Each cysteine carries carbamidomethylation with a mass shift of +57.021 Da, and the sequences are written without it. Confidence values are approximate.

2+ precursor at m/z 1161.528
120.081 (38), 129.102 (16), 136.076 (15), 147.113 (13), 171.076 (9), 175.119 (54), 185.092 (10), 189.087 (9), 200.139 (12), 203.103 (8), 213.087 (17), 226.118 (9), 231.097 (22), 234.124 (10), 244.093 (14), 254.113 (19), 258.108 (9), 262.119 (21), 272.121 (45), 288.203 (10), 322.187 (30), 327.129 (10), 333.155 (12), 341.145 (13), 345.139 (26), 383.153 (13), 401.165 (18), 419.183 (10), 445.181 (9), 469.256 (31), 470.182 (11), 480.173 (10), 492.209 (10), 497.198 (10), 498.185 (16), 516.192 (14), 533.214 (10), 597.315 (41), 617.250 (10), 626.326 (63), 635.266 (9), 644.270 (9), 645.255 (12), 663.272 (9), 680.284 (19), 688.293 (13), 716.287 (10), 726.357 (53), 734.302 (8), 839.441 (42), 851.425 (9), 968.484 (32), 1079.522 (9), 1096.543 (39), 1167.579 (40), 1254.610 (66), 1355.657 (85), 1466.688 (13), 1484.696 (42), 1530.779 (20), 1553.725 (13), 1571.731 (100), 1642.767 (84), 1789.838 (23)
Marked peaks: y13 = 1571.731, y11 = 1355.657, y14 = 1642.767, y10 = 1254.610, y1 = 175.119, y5 = 726.357, b3-H2O = 272.121, y6 = 839.441, y12 = 1484.696, y4 = 597.315, y9 = 1167.579, y8 = 1096.543, immonium F = 120.081, y7 = 968.484, y3 = 469.256, y2 = 322.187, TEN internal = 345.139, y15 = 1789.838, TE internal = 231.097, NF internal = 262.119, b6 = 680.284, b4-H2O = 401.165, TE-H2O internal = 213.087, b5-NH3 = 516.192, EN internal = 244.093, y12-H2O = 1466.688, y13-H2O = 1553.725, NFA internal = 333.155, NF-CO internal = 234.124, TEN-H2O internal = 327.129, TT-H2O internal = 185.092, TENF internal = 492.209, b2 = 189.087, y8-NH3 = 1079.522, QE internal = 258.108, b2-H2O = 171.076, TT internal = 203.103, b7-NH3 = 734.302
Leading candidate: STTENFASETSAQEIEQFFR, probability 99%
Formula: C100H148N26O38; Backbone bonds with an ion: 16 of 19; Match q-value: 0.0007; Observed mass: 2321.041 Da

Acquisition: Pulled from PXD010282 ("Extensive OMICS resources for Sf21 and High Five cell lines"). Organisms in this study: Spodoptera frugiperda and Trichoplusia ni. Conditions of this sample: strain: Sf21; material: cells; extract: tryptic peptides, high pH reversed-phase prefractionated; method: MaxQuant Andromeda peak list, HCD FTMS. Protease for the digest: trypsin. Where isotope peaks gave a fragment's charge, it was converted to its singly charged m/z.